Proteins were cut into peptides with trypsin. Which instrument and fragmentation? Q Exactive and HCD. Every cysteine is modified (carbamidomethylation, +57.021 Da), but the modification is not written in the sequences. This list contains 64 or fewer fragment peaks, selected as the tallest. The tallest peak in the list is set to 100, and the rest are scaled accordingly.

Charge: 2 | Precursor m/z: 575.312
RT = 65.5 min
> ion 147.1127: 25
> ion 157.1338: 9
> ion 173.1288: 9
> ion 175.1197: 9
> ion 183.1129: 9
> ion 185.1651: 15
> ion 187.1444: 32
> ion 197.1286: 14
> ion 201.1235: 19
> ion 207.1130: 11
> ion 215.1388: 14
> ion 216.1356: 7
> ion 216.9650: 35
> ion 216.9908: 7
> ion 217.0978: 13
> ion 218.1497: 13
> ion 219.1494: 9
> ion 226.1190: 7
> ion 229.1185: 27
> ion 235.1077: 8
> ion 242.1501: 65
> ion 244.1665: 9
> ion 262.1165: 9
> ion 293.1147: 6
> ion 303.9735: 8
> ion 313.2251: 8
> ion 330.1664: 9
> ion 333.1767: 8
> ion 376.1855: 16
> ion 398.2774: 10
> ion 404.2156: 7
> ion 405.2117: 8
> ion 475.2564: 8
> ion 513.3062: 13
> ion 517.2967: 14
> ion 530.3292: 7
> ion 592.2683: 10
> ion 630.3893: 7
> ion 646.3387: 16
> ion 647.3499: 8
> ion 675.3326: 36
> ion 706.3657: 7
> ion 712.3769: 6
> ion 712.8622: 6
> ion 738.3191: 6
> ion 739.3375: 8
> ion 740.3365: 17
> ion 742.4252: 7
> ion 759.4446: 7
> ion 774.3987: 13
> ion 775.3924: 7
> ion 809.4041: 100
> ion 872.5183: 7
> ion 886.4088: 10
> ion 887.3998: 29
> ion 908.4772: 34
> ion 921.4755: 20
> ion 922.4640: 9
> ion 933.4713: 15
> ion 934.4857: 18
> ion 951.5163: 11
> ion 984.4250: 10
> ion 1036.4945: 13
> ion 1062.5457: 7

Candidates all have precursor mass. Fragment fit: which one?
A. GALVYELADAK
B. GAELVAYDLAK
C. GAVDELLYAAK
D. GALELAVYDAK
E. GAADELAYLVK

A, i.e. GALVYELADAK.

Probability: 99%
Fragment ions: 147.1127 -> y1; 201.1235 -> y2-17; 218.1497 -> y2; 242.1501 -> b3; 333.1767 -> y3; 404.2156 -> y4; 517.2967 -> y5; 646.3387 -> y6; 809.4041 -> y7; 908.4772 -> y8
Further peaks fit a co-eluting peptide: IDFVGELNDK (2+), giving 229.1185 -> b2; 376.1855 -> b3; 475.2564 -> b4; 675.3326 -> y6; 774.3987 -> b7; 1036.4945 -> y9